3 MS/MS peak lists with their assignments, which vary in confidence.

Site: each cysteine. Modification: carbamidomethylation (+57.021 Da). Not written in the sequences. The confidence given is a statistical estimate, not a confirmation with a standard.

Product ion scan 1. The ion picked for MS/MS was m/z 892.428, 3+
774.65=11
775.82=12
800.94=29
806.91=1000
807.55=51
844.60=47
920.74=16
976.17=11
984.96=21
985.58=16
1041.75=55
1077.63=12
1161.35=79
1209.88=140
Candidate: GSLPPAALESSDSTNTTIEDEDAKAR
Certainty: toss-up
Measured neutral mass: 2674.262 Da
Interpreted peaks:
ion	m/z
y19++	1041.75
y22++	1161.35
y23++	1209.88
y24+++	844.60

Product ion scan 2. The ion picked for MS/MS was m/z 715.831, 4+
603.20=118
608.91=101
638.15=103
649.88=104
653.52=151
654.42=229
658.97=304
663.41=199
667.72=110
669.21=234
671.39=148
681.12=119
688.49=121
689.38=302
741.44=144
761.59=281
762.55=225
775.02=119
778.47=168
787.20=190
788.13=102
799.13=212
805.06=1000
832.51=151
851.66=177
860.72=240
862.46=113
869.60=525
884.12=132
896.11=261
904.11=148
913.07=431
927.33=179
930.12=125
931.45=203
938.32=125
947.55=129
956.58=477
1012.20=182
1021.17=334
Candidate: SSSSVQLMESSESTNTTIEDEDTKVR
Certainty: very likely
Molecular formula: C113H190N32O52S
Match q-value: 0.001
Measured neutral mass: 2859.295 Da
Interpreted peaks:
ion	m/z
y7	862.46
y13++	761.59
y14++	805.06
y15++	869.60
y16++	913.07
y17++	956.58
y18++	1021.17
b7	689.38
b9-H2O	931.45

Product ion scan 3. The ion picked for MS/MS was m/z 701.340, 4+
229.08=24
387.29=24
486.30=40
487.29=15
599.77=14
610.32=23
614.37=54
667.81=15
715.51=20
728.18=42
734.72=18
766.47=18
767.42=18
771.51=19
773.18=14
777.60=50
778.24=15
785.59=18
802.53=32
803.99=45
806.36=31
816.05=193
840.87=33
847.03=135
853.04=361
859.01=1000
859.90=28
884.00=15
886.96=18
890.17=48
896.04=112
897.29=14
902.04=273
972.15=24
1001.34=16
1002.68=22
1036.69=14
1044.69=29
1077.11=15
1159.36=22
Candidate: VEEDEEEDEEDKKPVSLSTQVVLR
Certainty: near certain
Molecular formula: C117H192N30O49
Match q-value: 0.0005
Measured neutral mass: 2801.331 Da
Interpreted peaks:
ion	m/z
y3	387.29
y4	486.30
y5	614.37
y6	715.51
y7	802.53
y9	1002.68
y13++	728.18
y16+++	610.32
y17++	972.15
y21+++	816.05
y22+++	859.01
y23+++	902.04
b2	229.08
b18++	1044.69
y22-H2O+++	853.04
y23-H2O+++ or y23-NH3+++	896.04
y4 M+1	487.29

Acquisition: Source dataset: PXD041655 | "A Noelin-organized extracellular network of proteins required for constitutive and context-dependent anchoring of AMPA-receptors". Organisms in this study: Mus musculus and Rattus norvegicus. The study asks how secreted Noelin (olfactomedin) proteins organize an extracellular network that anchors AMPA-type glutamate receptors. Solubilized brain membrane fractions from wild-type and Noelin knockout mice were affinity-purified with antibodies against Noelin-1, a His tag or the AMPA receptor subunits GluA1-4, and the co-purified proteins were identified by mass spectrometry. Brain membranes solubilized in ComplexioLyte buffers, immunoprecipitated, run briefly on SDS-PAGE, silver-stained lanes cut into 2-3 sections, in-gel trypsin digestion; nanoLC C18 acetic acid/acetonitrile gradient, Orbitrap Elite positive mode, top-10 CID. The enzyme used for digestion was trypsin. MS2 fragmentation method: CID. MS2 resolution: low (0.5 m/z tolerance).